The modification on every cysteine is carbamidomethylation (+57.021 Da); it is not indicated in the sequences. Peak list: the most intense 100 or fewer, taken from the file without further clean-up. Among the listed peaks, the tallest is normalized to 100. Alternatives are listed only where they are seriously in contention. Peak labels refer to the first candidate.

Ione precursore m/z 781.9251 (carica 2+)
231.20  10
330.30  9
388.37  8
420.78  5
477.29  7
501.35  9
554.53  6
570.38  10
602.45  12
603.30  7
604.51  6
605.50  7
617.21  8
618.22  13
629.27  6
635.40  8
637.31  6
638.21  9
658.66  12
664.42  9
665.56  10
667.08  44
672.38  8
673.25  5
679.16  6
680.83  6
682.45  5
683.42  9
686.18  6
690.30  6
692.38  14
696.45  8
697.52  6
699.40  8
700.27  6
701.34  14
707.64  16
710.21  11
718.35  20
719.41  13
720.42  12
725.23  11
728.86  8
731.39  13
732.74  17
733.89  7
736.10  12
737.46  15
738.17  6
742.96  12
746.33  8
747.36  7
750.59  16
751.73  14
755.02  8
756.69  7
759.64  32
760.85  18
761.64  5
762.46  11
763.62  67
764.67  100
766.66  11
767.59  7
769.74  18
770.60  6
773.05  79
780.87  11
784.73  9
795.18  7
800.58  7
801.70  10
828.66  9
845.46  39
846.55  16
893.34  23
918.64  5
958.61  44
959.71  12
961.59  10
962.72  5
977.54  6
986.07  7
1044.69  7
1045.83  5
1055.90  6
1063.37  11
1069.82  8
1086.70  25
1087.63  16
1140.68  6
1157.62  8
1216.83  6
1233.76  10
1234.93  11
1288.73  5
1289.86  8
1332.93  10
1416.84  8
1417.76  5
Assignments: 388.37 -> y3 +LQK; 501.35 -> y4 +L; 602.45 -> y5 +T; 731.39 -> y6 +E; 845.46 -> y7 +N; 958.61 -> y8 +L; 1086.70 -> y9 +Q; 1233.76 -> y10 +F; 667.08 -> y11^2 +V; 231.20 -> b2 +TE; 330.30 -> b3 +V; 477.29 -> b4 +F; 718.35 -> b6 +QL; 961.59 -> b8 +NE; 1288.73 -> b11 +TLL; 1416.84 -> b12 +Q; 701.34 -> b6-17; 1157.62 -> b10-18; 773.05 -> parent-18^2; 846.55 -> y7 iso1; 959.71 -> y8 iso1; 962.72 -> b8 iso1; 1087.63 -> y9 iso1; 1417.76 -> b12 iso1
Likeliest peptide: TEVFQLNETLLQK, probability 99%
Modified residues: none
Molecular formula: C70H115N17O23
Explained intensity: 33%
Bonds covered: 11 of 12
Measured neutral mass: 1561.836 Da
Order taken from the database: T1-E2

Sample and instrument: Sample details: organism: uncultivated soil bacteria; material: soil (bacterial protein); setting: grassland soil, untreated control area, 5-10 cm depth. The proteins were cleaved with trypsin. The experiment used LTQ Orbitrap as its mass spectrometer. The fragment scans are low resolution (about ±0.5 m/z).